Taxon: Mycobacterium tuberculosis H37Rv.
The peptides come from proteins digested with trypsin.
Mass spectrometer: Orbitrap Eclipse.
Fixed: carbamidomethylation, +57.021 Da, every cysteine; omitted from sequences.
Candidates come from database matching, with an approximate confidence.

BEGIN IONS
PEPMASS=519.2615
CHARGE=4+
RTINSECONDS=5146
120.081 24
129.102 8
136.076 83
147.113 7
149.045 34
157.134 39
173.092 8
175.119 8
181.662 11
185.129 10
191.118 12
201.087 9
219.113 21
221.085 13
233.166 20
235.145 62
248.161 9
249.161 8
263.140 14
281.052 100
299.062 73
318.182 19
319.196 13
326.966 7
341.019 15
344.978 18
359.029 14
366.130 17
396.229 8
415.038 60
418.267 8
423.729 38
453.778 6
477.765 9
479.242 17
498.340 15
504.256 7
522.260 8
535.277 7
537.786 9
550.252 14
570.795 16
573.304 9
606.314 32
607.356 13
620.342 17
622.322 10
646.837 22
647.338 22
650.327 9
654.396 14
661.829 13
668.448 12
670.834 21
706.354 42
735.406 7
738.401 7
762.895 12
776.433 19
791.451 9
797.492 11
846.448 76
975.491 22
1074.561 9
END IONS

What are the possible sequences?
AISDYLAEAADYHHVVATK 0.99

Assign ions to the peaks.
129.102 y1-H2O, 136.076 imm(Y), 147.113 y1, 157.134 a2, 185.129 b2, 248.161 y2, 319.196 y3, 366.130 internal SDY, 396.229 y7 2+, 418.267 y4, 477.765 y8 2+, 522.260 a5, 535.277 y9 2+, 550.252 b5, 570.795 y10 2+, 606.314 y11 2+, 654.396 y6, 661.829 y12-H2O 2+, 670.834 y12 2+, 706.354 y13 2+, 762.895 y14 2+, 791.451 y7